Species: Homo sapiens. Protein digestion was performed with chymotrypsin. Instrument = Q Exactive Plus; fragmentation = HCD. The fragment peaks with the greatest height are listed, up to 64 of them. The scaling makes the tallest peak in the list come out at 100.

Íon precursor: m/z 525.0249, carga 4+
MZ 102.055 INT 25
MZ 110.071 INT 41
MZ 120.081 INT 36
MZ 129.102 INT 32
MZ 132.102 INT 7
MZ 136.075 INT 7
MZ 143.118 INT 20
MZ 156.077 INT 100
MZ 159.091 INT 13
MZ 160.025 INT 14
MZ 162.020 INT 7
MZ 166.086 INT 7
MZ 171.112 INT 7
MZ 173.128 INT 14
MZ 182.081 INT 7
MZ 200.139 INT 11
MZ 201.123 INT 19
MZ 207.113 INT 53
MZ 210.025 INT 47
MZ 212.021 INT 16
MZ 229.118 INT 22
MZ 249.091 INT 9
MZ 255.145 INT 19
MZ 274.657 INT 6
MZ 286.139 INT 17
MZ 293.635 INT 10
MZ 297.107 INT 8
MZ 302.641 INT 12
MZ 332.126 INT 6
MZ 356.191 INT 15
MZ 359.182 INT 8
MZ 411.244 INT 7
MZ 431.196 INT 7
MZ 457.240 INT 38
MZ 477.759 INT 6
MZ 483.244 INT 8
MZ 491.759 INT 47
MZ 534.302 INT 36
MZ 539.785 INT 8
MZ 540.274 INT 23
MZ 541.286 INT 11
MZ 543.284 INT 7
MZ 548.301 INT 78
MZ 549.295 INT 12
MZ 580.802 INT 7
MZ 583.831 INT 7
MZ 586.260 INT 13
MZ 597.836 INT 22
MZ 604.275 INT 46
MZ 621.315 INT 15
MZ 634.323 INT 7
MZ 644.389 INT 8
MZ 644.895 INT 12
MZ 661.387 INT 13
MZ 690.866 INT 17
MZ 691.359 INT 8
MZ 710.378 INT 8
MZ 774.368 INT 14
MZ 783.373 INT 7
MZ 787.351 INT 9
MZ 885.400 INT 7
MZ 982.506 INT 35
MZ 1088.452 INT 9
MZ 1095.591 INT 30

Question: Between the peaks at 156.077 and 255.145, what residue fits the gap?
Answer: The two peaks differ by 99.068; this matches valine (V), residue mass 99.068.

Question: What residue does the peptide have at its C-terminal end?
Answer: Residue: histidine (H).

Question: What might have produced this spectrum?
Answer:
#1 AKVIHDNFGIVEGLM[+15.9949]TTVH (prob. 0.98)

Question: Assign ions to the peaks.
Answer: 102.06 (E immonium) | 110.07 (H immonium) | 120.08 (F immonium) | 143.12 (int. GI-CO) | 156.08 (y(1)) | 171.11 (int. GI) | 173.13 (int. TV-CO) | 200.14 (b(2)) | 201.12 (int. TV) | 229.12 (int. VE) | 249.09 (int. M[+15.9949]T) | 255.15 (y(2)) | 286.14 (int. VEG) | 293.64 (y(5)-H2O 2+) | 302.64 (y(5) 2+) | 356.19 (y(3)) | 359.18 (y(6) 2+) | 457.24 (y(4)) | 483.24 (b(9)-NH3 2+) | 491.76 (b(9) 2+) | 539.79 (b(10)-NH3 2+) | 540.27 (y(5)-CH4SO) | 548.30 (b(10) 2+) | 586.26 (y(5)-H2O) | 597.84 (b(11) 2+) | 604.28 (y(5)) | 690.87 (b(13) 2+) | 710.38 (y(7)-CH4SO) | 982.51 (b(9)) | 1095.59 (b(10))

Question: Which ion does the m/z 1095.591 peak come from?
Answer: m/z 1095.591 is due to b(10), that is, the first 10 residues (AKVIHDNFGI), charge 1+.

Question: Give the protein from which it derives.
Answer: Glyceraldehyde-3-phosphate dehydrogenase (GAPDH, P04406), residues 161 to 179.